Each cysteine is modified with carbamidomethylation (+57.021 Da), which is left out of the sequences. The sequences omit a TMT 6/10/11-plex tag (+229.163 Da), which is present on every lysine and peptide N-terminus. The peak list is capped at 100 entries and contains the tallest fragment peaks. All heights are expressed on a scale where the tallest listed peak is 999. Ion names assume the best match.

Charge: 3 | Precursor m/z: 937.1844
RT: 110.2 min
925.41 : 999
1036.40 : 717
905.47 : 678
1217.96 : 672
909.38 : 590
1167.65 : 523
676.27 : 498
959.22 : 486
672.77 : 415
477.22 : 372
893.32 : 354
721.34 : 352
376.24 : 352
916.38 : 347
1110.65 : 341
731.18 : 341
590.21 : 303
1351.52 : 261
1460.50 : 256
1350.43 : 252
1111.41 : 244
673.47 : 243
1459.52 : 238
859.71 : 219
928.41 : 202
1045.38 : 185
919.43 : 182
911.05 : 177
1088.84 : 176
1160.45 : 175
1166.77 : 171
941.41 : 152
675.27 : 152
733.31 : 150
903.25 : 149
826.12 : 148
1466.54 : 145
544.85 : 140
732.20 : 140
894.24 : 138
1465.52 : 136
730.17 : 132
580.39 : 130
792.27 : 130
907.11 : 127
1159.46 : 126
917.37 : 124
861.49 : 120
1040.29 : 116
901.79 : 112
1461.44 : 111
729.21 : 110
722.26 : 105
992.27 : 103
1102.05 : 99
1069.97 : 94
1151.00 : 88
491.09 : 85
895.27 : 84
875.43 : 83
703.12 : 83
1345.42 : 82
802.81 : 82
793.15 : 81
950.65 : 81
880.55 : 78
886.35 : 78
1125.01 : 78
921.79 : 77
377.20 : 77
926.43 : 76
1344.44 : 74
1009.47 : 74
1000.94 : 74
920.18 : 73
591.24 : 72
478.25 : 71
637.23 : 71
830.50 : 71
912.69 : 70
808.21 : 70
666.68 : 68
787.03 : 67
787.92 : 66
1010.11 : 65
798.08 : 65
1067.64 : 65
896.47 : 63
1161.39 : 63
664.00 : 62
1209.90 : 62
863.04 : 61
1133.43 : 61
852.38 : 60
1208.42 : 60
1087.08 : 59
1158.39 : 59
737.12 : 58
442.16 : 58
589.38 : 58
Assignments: y1 (376.24), y2 (477.22), y3 (590.21), y4 (721.34), y5 (792.27), y6 (893.32), y7 (992.27), y10 (1350.43), y11 (1465.52), y11 2+ (733.31), y13 2+ (826.12), y14 2+ (861.49), y17 2+ (1040.29), b2 (442.16), b5 (731.18), b7 (941.41), b9 (1159.46), b11 (1344.44), b11 2+ (672.77), b12 (1459.52), b12 2+ (730.17), b15 2+ (909.38), b16 2+ (959.22), b17 2+ (1009.47), b18 2+ (1045.38), b19 2+ (1110.65), b21 2+ (1217.96), y6-H2O (875.43), y14-H2O 2+ (852.38), b21-H2O 2+ (1208.42), y1 13C (377.20), y2 13C (478.25), y3 13C (591.24), y4 13C (722.26), b5 13C (732.20), y5 13C (793.15), y6 13C (894.24), y10 13C (1351.52), b12 13C (1460.50), y11 13C (1466.54)
Proposed peptide: LVASMPLFANADPNFVTAMLTK (prob. 99%)
Elemental formula: C123[13C]8H211N27[15N]2O34S2; Explained intensity: 47%; Bond coverage: 14 of 21; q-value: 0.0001; From protein: Potassium/sodium hyperpolarization-activated cyclic nucleotide-gated channel 2 (Hcn2, O88703); Neutral mass: 2808.531 Da; Order not fixed by the main ion series: L1-V2, A3-M5, P6-L7, N10-A11, P13-F15

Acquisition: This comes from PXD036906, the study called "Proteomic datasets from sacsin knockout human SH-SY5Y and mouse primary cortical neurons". Species sampled: Mus musculus. The protease here was trypsin. Fragmentation by CID. MS2 resolution: low (0.5 m/z tolerance).